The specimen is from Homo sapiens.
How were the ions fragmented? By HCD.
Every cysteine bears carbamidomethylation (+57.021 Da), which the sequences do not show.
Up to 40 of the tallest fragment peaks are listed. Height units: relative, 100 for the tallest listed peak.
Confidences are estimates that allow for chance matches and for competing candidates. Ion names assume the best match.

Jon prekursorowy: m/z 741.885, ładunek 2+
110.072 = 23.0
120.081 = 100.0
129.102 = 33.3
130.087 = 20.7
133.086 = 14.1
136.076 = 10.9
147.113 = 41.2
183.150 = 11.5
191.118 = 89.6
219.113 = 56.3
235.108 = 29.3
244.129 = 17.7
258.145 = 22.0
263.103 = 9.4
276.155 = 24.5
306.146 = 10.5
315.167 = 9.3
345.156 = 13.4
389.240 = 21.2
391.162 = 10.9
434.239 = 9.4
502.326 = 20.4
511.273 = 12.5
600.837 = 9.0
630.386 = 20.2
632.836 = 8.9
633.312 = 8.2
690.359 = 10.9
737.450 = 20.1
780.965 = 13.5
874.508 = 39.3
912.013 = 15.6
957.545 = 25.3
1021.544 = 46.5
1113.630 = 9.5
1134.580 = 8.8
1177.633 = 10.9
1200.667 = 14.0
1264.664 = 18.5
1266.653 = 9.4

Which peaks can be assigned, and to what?
y1 +K: 147.11
y2 +E: 276.16
y3 +L: 389.24
y4 +L: 502.33
y5 +Q: 630.39
y7 +ML: 874.51
y8 +M(+15.99): 1021.54
y8^2: 511.27
y10 +GV: 1177.63
y11 +S: 1264.66
y11^2: 632.84
b2 +AF: 219.11
b3 +S: 306.15
y1-H2O: 129.10
y1-NH3: 130.09
y2-H2O: 258.15
y8-CH4SO: 957.55
y10-CH4SO: 1113.63
y11-CH4SO: 1200.67
y11-CH4SO^2: 600.84
b4-H2O: 345.16
a2: 191.12
internal-FS: 235.11
internal-SGV: 244.13
immonium F: 120.08

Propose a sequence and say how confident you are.
AFSGVM(+15.99)MLQLLEK, 0.85

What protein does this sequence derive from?
Ethylmalonyl-CoA decarboxylase (ECHDC1, Q9NTX5), residues 77 to 89.

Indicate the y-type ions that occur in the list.
y1, y2, y3, y4, y5, y7, y8, y10 and y11.

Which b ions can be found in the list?
b2 and b3.